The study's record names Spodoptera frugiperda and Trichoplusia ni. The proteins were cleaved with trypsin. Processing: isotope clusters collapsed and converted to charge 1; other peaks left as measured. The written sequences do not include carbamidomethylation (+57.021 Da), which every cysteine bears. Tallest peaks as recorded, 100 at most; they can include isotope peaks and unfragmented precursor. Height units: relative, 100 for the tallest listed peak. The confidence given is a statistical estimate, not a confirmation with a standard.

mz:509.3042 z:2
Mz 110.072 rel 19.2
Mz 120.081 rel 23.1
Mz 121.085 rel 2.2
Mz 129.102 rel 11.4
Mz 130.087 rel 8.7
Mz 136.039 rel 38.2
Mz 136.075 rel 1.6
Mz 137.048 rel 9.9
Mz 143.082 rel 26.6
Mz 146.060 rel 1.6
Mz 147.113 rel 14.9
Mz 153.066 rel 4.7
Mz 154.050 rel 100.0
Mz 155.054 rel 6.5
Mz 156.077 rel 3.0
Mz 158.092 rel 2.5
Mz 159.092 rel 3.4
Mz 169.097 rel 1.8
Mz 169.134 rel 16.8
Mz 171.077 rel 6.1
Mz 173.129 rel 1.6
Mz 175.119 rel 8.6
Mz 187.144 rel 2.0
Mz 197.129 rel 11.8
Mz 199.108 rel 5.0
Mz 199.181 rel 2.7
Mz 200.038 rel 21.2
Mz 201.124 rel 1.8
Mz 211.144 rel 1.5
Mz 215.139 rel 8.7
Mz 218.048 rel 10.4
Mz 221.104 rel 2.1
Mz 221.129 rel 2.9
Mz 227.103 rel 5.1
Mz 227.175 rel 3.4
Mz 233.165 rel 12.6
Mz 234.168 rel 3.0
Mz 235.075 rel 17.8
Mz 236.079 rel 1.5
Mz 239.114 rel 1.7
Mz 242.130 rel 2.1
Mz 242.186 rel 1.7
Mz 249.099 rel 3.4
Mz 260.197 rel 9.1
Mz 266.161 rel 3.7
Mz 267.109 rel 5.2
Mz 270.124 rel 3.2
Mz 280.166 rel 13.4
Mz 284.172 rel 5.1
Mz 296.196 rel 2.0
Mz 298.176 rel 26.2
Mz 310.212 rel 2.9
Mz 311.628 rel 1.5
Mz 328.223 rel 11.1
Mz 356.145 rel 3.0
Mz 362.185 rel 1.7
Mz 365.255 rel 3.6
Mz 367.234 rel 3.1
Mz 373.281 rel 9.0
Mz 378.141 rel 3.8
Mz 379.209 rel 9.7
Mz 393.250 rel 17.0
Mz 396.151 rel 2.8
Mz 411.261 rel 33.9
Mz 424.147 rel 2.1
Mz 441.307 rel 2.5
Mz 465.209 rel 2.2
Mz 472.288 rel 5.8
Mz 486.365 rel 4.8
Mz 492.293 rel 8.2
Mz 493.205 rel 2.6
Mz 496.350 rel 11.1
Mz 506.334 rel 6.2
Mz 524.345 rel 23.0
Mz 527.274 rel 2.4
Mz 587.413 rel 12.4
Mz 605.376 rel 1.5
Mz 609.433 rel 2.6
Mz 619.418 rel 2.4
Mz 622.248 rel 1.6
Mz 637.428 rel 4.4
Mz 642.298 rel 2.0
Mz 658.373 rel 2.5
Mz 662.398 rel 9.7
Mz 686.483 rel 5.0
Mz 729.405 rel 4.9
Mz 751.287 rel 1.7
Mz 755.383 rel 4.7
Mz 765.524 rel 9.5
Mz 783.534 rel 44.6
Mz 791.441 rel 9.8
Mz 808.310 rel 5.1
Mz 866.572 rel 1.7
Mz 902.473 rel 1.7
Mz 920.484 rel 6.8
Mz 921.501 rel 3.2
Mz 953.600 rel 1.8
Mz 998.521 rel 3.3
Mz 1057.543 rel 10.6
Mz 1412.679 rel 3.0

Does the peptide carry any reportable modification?
Yes. Reportable: oxidation on M2.

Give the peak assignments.
147.113 -> y1, 260.197 -> y2, 373.281 -> y3, 486.365 -> y4, 587.413 -> y5, 686.483 -> y6, 783.534 -> y7, 235.075 -> b2, 129.102 -> y1-H2O, 130.087 -> y1-NH3, 242.186 -> y2-H2O, 765.524 -> y7-H2O, 866.572 -> y8-CH4SO, 171.077 -> b2-CH4SO, 236.079 -> b2 M+1

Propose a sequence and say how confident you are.
SM(ox)PVTLLLK
Confidence in the match: 0.99

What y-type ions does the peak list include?
y1, y2, y3, y4, y5, y6 and y7.